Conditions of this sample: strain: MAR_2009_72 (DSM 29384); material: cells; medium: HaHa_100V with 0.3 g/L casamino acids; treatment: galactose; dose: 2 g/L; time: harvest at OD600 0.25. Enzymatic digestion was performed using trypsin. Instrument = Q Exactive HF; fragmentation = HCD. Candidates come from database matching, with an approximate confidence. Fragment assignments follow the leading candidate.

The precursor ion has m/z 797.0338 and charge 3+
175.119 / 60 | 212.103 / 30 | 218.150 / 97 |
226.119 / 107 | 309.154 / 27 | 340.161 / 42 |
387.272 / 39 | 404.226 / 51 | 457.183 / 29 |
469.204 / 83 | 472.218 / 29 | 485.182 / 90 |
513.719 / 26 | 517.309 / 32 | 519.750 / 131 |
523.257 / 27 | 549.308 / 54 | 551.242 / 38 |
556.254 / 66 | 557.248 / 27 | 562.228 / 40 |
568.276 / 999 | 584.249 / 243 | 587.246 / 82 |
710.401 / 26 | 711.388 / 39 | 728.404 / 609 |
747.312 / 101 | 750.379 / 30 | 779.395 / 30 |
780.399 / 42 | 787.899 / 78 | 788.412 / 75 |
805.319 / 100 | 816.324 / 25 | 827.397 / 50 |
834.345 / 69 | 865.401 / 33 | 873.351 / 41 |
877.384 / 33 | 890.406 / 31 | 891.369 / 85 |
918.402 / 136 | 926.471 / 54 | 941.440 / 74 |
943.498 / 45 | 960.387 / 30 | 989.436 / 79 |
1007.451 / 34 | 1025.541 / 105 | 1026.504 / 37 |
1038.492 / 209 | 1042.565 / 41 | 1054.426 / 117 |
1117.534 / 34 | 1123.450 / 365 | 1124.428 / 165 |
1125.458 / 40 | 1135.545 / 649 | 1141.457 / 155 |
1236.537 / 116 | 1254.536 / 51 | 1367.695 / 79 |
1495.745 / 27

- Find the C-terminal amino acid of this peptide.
  Lysine, written K.

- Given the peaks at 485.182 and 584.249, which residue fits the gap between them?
  The gap equals 99.067 and corresponds to valine (V), which has a residue mass of 99.068.

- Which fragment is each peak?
  y2 +AK: 218.150
y5 +SMI: 549.308
y7 +YD: 827.397
y8 +N: 941.440
y9 +P: 1038.492
y9++: 519.750
y10 +P: 1135.545
y10++: 568.276
b4: 485.182
b5 +V: 584.249
b6 +Y: 747.312
b7 +S: 834.345
b8 +G: 891.369
b9 +Y: 1054.426
b10 +S: 1141.457
b11 +I: 1254.536
y10-H2O: 1117.534
b8-H2O: 873.351
b10-H2O: 1123.450
b10-H2O++: 562.228
b11-H2O: 1236.537
a5: 556.254
int. PN: 212.103
int. PPN: 309.154
int. PPNY: 472.218
int. PPNYD: 587.246

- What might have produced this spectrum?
  1. MDTHVYSGYSIPPNYDSMIAK: 99%

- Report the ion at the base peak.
  The signal at m/z 568.276 corresponds to y10++, namely the last 10 residues (PPNYDSMIAK), charge 2+.